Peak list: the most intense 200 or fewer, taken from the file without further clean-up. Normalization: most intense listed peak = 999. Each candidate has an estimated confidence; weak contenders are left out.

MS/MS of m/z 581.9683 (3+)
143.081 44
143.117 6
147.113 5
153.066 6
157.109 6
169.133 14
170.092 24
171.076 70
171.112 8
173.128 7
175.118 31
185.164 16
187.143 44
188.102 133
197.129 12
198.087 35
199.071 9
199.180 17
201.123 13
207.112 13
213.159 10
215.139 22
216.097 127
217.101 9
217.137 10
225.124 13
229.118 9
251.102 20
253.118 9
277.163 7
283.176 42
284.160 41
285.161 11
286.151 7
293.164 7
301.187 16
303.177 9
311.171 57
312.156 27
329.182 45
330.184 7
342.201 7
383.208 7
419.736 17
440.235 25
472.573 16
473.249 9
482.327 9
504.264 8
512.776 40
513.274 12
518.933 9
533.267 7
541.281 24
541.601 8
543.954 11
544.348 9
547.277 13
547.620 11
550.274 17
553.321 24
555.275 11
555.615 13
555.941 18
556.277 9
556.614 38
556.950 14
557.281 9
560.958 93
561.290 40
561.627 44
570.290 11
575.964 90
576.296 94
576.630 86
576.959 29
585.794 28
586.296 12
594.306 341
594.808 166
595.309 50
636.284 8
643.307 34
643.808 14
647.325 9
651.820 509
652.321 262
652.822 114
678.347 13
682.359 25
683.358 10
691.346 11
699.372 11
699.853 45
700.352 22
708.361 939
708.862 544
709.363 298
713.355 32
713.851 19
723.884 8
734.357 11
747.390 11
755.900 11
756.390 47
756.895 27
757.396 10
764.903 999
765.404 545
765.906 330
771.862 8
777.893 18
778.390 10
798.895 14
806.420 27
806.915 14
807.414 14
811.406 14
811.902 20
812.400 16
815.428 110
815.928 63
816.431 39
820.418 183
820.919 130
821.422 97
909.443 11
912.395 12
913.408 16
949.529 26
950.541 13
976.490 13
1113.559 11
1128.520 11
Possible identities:
1. NTLIDYWREIHQR | confident
PTMs: none | Chemical formula: C78H118N24O22 | Monoisotopic mass: 1742.8853 Da | Precursor mass error: -1.2 ppm | Intensity explained: 81% | Cleavages seen: 12 of 12 | Measured neutral mass: 1742.883 Da | Order taken from the database: none
Ion assignments:
mz,ion
175.118,y_1
303.177,y_2
440.235,y_3
553.321,y_4
277.163,y_4++
682.359,y_5
419.736,y_6++
512.776,y_7++
594.306,y_8++
651.820,y_9++
708.361,y_10++
472.573,y_10+++
764.903,y_11++
815.428,y_12++
543.954,y_12+++
216.097,b_2
329.182,b_3
157.109,y_1-H2O
286.151,y_2-NH3
504.264,y_7-NH3++
585.794,y_8-NH3++
643.307,y_9-NH3++
699.853,y_10-NH3++
755.900,y_11-H2O++
756.390,y_11-NH3++
806.420,y_12-H2O++
198.087,b_2-H2O
199.071,b_2-NH3
311.171,b_3-H2O
312.156,b_3-NH3
188.102,a_2
301.187,a_3
575.964,p-H2O+++
187.143,internal TL-CO
197.129,internal TL-H2O
201.123,internal ID-CO
215.139,internal TL
229.118,internal ID
342.201,internal LID
217.101,b_2 isotope
330.184,b_3 isotope
513.274,y_7++ isotope
576.296,p-H2O+++ isotope
576.630,p-H2O+++ 2nd isotope
586.296,y_8-NH3++ isotope
594.808,y_8++ isotope
595.309,y_8++ 2nd isotope
643.808,y_9-NH3++ isotope
652.321,y_9++ isotope
652.822,y_9++ 2nd isotope
683.358,y_5 isotope
700.352,y_10-NH3++ isotope
708.862,y_10++ isotope
709.363,y_10++ 2nd isotope
756.895,y_11-NH3++ isotope
757.396,y_11-NH3++ 2nd isotope
765.404,y_11++ isotope
765.906,y_11++ 2nd isotope
806.915,y_12-H2O++ isotope
807.414,y_12-H2O++ 2nd isotope
815.928,y_12++ isotope
816.431,y_12++ 2nd isotope

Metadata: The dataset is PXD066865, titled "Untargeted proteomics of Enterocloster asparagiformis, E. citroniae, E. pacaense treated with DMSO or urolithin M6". The sample: material: cell lysate; treatment: vehicle (DMSO); time: 4 h. Digestion enzyme: trypsin. Tandem mass spectra were obtained on Orbitrap Fusion.